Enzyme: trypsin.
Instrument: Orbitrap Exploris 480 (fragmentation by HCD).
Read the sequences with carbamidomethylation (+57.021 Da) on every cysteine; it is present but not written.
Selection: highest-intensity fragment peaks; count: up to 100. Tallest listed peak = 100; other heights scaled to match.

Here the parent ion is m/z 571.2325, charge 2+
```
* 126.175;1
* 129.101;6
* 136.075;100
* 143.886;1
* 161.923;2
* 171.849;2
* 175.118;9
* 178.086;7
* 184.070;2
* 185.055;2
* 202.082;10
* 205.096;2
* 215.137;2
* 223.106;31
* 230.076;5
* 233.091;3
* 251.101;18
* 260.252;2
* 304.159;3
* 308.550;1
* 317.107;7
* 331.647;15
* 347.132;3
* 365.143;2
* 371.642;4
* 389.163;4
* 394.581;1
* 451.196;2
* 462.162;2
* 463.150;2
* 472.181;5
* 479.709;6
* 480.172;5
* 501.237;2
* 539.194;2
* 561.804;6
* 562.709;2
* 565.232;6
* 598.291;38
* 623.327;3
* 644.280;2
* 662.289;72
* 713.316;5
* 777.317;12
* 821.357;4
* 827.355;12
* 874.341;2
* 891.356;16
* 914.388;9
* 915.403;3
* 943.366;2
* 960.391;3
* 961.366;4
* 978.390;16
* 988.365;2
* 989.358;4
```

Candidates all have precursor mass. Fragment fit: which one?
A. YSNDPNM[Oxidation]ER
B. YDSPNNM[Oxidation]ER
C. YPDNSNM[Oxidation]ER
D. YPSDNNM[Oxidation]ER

The answer is A, YSNDPNM[Oxidation]ER.

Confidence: near certain
Assignments: 136.08 = Y immonium, 175.12 = y1, 184.07 = int(SN-H2O), 202.08 = int(SN), 223.11 = a2, 230.08 = int(ND), 233.09 = b2-H2O, 251.10 = b2, 304.16 = y2, 317.11 = int(SND), 331.65 = y5++, 347.13 = b3-H2O, 365.14 = b3, 389.16 = y6++, 451.20 = y3, 462.16 = b4-H2O, 480.17 = b4, 501.24 = y4-CH4SO, 562.71 = precursor-NH3++, 565.23 = y4, 598.29 = y5-CH4SO, 644.28 = y5-H2O, 662.29 = y5, 713.32 = y6-CH4SO, 777.32 = y6, 827.36 = y7-CH4SO, 891.36 = y7, 914.39 = y8-CH4SO, 961.37 = y8-NH3, 978.39 = y8